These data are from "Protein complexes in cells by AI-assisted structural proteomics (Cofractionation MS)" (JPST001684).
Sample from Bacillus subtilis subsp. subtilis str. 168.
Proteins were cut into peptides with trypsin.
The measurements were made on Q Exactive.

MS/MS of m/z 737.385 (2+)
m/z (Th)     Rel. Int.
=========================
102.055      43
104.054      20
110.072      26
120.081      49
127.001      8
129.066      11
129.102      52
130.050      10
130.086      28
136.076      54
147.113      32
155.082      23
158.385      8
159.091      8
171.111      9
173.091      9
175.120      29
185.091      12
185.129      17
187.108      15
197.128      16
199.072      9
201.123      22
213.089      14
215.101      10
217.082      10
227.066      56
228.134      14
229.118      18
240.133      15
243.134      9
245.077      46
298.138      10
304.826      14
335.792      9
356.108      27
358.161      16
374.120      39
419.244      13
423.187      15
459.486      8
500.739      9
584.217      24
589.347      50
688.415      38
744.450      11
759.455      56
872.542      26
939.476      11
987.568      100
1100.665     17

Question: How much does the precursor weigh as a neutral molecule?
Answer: Evaluating 2 × (m/z − 1.00728) gives 1472.755 Da.

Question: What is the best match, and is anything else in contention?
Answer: {"EDEIDLAVGIMLR": "99%"}

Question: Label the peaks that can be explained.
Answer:
| m/z | ion |
|---|---|
| 175.120 | y1 |
| 419.244 | y3 |
| 589.347 | y5 |
| 688.415 | y6 |
| 759.455 | y7 |
| 872.542 | y8 |
| 987.568 | y9 |
| 1100.665 | y10 |
| 245.077 | b2 |
| 374.120 | b3 |
| 227.066 | b2-H2O |
| 356.108 | b3-H2O |
| 584.217 | b5-H2O |
| 102.055 | a1 |
| 217.082 | a2 |
| 171.111 | internal-AV |
| 185.129 | internal-LA |
| 201.123 | internal-ID-CO |
| 228.134 | internal-AVG |
| 229.118 | internal-ID |
| 243.134 | internal-EI |
| 358.161 | internal-DEI |
| 104.054 | imm(M) |

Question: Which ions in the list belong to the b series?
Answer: b2 and b3.

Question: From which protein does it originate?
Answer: Pyrimidine-nucleoside phosphorylase (pdp, P39142), residues 369 to 381.